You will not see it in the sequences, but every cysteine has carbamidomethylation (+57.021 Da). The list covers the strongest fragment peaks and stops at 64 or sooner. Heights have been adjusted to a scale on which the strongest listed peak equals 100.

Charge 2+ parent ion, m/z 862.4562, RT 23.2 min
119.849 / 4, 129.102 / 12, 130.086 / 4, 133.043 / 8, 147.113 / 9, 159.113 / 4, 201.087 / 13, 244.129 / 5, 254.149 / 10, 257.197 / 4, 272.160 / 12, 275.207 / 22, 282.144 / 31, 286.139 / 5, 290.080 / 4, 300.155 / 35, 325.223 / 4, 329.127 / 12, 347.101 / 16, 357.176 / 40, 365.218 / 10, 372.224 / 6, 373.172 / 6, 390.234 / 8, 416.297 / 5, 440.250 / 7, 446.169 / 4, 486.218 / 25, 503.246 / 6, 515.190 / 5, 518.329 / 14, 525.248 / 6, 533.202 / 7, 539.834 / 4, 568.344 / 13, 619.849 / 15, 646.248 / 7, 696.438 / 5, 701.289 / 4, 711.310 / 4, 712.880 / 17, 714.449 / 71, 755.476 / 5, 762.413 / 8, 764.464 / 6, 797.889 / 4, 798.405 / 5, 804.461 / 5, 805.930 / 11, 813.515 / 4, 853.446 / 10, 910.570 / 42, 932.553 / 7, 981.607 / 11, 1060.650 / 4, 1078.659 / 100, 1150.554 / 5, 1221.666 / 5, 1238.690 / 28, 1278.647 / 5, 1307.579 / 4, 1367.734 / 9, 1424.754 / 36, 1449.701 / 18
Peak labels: 129.102 y1-H2O; 130.086 y1-NH3; 133.043 Imm-C(cam); 147.113 y1; 201.087 b2; 244.129 int(KD); 257.197 y2-H2O; 272.160 a3; 275.207 y2; 282.144 b3-H2O; 286.139 int(VGE); 290.080 int(EC); 300.155 b3; 325.223 int(PVK); 329.127 int(CPA); 347.101 int(GEC); 357.176 b4; 365.218 int(PAPV); 372.224 y3-H2O; 373.172 int(SVGE); 390.234 y3; 440.250 int(PVKD); 446.169 int(VGEC); 486.218 b5; 518.329 y4; 539.834 y10(2+); 568.344 int(PVKDK); 619.849 y11(2+); 646.248 b6; 696.438 y6-H2O; 712.880 y13(2+); 714.449 y6; 762.413 y14(2+); 805.930 y15(2+); 813.515 y7; 853.446 p-H2O(2+); 910.570 y8; 981.607 y9; 1060.650 y10-H2O; 1078.659 y10; 1221.666 y11-NH3; 1238.690 y11; 1367.734 y12; 1424.754 y13; 1449.701 b14
Matches:
  (+42.01)-ASVGECPAPVPVKDKK [99%]
Precursor mass error: +0.2 ppm
Explained intensity: 88%
Bonds covered: 14 of 15
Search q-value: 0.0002
Organism: Homo sapiens
Measured neutral mass: 1722.898 Da

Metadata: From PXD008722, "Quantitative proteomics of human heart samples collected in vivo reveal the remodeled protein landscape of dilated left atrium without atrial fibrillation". Sample: Homo sapiens. Experimental condition: material: right atrium biopsy; clinical group: mitral valve regurgitation; fraction: 1. Digestion protease: trypsin. Precursors were fragmented using HCD; instrument: Q Exactive.